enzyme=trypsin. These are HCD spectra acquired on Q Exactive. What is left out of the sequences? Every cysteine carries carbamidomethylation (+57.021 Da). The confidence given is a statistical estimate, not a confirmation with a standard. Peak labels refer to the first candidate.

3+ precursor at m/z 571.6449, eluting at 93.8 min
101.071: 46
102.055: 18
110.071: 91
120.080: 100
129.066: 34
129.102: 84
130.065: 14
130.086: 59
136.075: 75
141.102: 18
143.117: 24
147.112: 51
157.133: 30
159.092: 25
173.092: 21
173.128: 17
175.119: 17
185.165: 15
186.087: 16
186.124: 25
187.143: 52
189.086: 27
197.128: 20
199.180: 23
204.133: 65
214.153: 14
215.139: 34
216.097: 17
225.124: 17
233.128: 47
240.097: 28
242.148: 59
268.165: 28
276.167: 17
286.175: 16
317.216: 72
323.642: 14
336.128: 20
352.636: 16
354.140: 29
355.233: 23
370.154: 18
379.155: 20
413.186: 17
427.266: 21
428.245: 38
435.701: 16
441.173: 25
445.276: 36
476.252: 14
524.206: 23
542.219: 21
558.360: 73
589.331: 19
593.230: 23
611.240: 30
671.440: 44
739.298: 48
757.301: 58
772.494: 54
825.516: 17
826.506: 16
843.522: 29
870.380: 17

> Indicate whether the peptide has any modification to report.
No.

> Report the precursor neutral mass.
The value is 1711.913 Da, the product of (m/z − 1.00728) and 3.

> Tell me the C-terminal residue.
K (lysine).

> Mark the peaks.
* 147.112 = y1 +K
* 204.133 = y2 +G
* 317.216 = y3 +L
* 445.276 = y4 +Q
* 558.360 = y5 +I
* 671.440 = y6 +L
* 772.494 = y7 +T
* 843.522 = y8 +A
* 354.140 = b3 +SEH
* 441.173 = b4 +S
* 542.219 = b5 +T
* 757.301 = b7 +SQ
* 379.155 = b7^2+
* 870.380 = b8 +L
* 435.701 = b8^2+
* 129.102 = y1-H2O
* 130.086 = y1-NH3
* 186.124 = y2-H2O
* 427.266 = y4-H2O
* 428.245 = y4-NH3
* 825.516 = y8-H2O
* 826.506 = y8-NH3
* 336.128 = b3-H2O
* 524.206 = b5-H2O
* 611.240 = b6-H2O
* 739.298 = b7-H2O
* 370.154 = b7-H2O^2+
* 189.086 = a2
* 173.092 = internal AT
* 187.143 = internal TL-CO
* 197.128 = internal TL-H2O
* 214.153 = internal QL-CO
* 215.139 = internal TL
* 216.097 = internal SQ
* 242.148 = internal QL
* 268.165 = internal LAT-H2O
* 286.175 = internal LAT
* 355.233 = internal LIQ
* 101.071 = immonium Q
* 102.055 = immonium E
* 110.071 = immonium H

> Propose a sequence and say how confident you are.
SEHSTSQLATLIQLGK (99%)

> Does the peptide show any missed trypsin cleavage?
It has none.

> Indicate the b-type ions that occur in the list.
b3, b4, b5, b7 and b8.